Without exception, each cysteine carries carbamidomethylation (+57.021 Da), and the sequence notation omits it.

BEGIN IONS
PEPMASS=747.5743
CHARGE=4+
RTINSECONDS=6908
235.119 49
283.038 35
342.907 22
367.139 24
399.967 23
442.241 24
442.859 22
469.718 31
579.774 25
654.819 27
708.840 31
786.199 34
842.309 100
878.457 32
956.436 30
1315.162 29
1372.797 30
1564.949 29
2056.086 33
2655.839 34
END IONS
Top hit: LCSDHNDPHMCDFIETHFLDEQVK (prob. 60%) or another sequence or form (prob. 40%)
Peak identities: 842.309 [b7], 878.457 [y7], 956.436 [y15++], 367.139 [internal DHN]

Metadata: The sample was taken from Sparus aurata. Sample details: material: liver; trial: net handling; time: 45 days. Digested with trypsin. The mass spectrometer was Q Exactive.